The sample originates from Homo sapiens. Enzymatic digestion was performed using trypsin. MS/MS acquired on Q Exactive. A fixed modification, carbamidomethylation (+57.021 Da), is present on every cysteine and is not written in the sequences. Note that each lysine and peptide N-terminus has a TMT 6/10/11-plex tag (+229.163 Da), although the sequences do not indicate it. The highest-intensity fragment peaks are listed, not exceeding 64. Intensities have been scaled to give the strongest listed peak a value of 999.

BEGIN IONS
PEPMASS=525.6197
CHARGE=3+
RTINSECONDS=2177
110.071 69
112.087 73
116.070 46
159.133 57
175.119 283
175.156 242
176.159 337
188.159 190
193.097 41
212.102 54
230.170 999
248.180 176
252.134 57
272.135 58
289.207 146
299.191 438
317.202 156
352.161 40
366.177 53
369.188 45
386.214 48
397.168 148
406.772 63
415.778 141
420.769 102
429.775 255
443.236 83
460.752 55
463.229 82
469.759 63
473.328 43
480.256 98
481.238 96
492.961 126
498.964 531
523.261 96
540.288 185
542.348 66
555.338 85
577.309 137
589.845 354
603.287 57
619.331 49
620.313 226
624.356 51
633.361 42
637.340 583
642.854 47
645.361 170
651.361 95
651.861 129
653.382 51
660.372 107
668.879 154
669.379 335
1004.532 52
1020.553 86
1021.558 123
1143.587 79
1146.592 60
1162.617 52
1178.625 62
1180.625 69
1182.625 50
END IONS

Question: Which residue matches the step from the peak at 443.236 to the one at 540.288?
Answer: The two peaks differ by 97.052; this matches proline (P), residue mass 97.053.

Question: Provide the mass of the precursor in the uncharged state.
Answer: M = (m/z − 1.00728) × 3 = 1573.837 Da.

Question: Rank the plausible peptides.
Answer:
1) S(ph)PSKPPGPNR (confidence 99%)

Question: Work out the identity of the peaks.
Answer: imm R-NH3 112.09, y1 175.12, cleaved tag 230.17, internal-PPG 252.13, y2-NH3 272.14, internal-PGPN 366.18, y3-NH3 369.19, y3 386.21, b1 397.17, b4-H3PO4++ 420.77, y4 443.24, b4-H2O++ 460.75, internal-PPGPN 463.23, b4++ 469.76, precursor-H3PO4+++ 492.96, y5-NH3 523.26, y5 540.29, internal-PSK 542.35, y9++ 589.85, y6-NH3 620.31, y6 637.34

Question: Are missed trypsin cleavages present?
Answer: No site was missed.

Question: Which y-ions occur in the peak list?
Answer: y1, y3, y4, y5, y6 and y9.

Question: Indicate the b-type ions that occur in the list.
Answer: b1 and b4.